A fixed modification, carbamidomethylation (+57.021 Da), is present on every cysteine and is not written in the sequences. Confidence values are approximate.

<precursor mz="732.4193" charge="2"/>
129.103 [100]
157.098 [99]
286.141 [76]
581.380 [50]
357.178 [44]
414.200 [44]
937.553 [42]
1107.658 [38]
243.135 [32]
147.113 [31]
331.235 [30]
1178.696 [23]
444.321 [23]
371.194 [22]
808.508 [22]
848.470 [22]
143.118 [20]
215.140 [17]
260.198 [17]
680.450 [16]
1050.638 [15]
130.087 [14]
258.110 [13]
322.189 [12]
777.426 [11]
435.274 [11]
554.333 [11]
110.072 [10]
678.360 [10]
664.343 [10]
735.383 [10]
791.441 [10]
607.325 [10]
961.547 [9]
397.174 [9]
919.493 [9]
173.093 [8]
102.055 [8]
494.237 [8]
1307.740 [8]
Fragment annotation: 102.055 = Imm-E | 110.072 = Imm-H | 129.103 = a(1) | 130.087 = y(1)-NH3 | 147.113 = y(1) | 157.098 = b(1) | 215.140 = int(LE-CO) | 243.135 = int(LE) | 258.110 = int(EQ) | 260.198 = y(2) | 286.141 = b(2) | 322.189 = int(HLA) | 331.235 = y(3) | 357.178 = b(3) | 371.194 = int(LEQ) | 414.200 = b(4) | 435.274 = int(HLAL) | 444.321 = y(4) | 494.237 = int(EQVH) | 554.333 = y(10)(2+) | 581.380 = y(5) | 680.450 = y(6) | 808.508 = y(7) | 937.553 = y(8) | 1050.638 = y(9) | 1107.658 = y(10) | 1178.696 = y(11) | 1307.740 = y(12)
Hits:
  [Carbamyl]-LEAGLEQVHLALK (almost certain)
Modifications: carbamylation on the N-terminus | Formula: C65H110N18O20 | Theoretical neutral mass: 1462.8144 Da | Error: +6.6 ppm | Explained intensity: 86% | Protein: Dysferlin (DYSF, O75923) | Residues whose order the peaks leave open: none

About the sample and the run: In terms of species, the sample is from Homo sapiens. Sample details: clinical group: histologically normal; time: adult; material: heart; extract: basic reversed-phase peptide fractionation; method: basic reversed-phase fractionation, LTQ Orbitrap Velos; fraction: 21. Digestion of the proteins employed trypsin. Acquired with HCD fragmentation.